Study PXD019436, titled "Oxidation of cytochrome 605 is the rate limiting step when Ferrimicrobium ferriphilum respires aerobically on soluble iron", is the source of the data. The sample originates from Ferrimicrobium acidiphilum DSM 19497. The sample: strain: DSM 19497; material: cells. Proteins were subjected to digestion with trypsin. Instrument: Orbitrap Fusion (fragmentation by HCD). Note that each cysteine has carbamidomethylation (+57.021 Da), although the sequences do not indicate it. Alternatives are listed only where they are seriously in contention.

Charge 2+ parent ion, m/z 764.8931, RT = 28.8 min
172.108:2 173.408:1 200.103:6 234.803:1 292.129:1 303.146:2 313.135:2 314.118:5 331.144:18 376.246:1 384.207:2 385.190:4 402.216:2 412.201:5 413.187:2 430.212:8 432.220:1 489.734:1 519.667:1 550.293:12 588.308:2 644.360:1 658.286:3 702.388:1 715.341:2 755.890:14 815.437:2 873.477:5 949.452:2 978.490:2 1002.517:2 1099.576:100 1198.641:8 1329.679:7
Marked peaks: y_3 = 432.220 | y_8 = 873.477 | y_9 = 1002.517 | y_10 = 1099.576 | y_10(2+) = 550.293 | y_11 = 1198.641 | y_12 = 1329.679 | b_2 = 200.103 | b_3 = 331.144 | b_4 = 430.212 | b_3-H2O = 313.135 | b_3-NH3 = 314.118 | b_4-H2O = 412.201 | b_4-NH3 = 413.187 | a_2 = 172.108 | a_3 = 303.146 | a_4 = 402.216 | p-H2O(2+) = 755.890
Rank 1: QAMVPEGATVIEQR
ID confidence: 0.99
Modified residues: none; Precursor error: +0.1 ppm; Share of listed intensity explained: 88%; Bonds covered: 6 of 13; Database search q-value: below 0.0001; Source protein: CinA-like protein (cinA, A0A0D8FVT7); Protein's organism: Ferrimicrobium acidiphilum; Measured neutral mass: 1527.772 Da; Order not shown by the fragments: Q1-A2, G7-I11, E12-R14